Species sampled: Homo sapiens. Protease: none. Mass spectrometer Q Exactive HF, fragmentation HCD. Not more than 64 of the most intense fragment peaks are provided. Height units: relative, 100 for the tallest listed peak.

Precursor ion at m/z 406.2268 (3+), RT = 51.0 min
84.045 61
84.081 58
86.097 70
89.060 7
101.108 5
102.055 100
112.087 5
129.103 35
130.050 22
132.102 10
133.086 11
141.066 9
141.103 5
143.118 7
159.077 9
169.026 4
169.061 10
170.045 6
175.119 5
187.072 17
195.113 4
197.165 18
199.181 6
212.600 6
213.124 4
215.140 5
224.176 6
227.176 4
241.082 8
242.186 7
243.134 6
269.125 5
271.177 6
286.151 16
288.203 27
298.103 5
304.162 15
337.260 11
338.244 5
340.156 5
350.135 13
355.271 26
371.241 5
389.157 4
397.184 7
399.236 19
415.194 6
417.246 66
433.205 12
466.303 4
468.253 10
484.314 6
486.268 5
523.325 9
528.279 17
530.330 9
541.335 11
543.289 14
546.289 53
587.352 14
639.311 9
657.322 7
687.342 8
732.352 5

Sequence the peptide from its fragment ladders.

The precursor sits at m/z 406.2268 with charge 3+, so the neutral mass is 1215.659 Da.

y ions read from the C-terminal end; the starting point is water plus a proton (19.018):
y1 132.102: +113.084 = L/I
y2 288.203: +156.101 = R
y3 417.246: +129.043 = E
y4 530.330: +113.084 = L/I
y5 587.352: +57.022 = G
Step from the final y ion to the whole peptide (MH+): 629.31 = residues not identified by this step

b series from the N-terminal end, starting value H+ (1.007):
b2 286.151: +285.144 = a gap that fits E + R, or V + W (order open)
b3 399.236: +113.085 = L/I
b4 486.268: +87.032 = S
b5 543.289: +57.021 = G
b7 687.342: +144.053 = a gap that fits G + S (order open)

Joining the ladders at b 543.289 and y 587.352: 87.03 = S

The steps fix <285.144>LSGSGLERL, where a mass stands for residues that they leave open. Read L as L or I.

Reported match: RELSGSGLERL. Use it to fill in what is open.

RE weighs 285.144, for the gap of 285.144.
The peptide's calculated mass is 1215.657 Da.

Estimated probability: 99%
Annotated peaks: 84.045 is imm(E-H2O), 86.097 is imm(L/I), 102.055 is imm(E), 112.087 is imm(R-NH3), 132.102 is y1, 269.125 is b2-NH3, 271.177 is y2-NH3, 286.151 is b2, 288.203 is y2, 371.241 is a3, 399.236 is b3, 417.246 is y3, 468.253 is b4-H2O, 486.268 is b4, 530.330 is y4, 543.289 is b5, 587.352 is y5, 687.342 is b7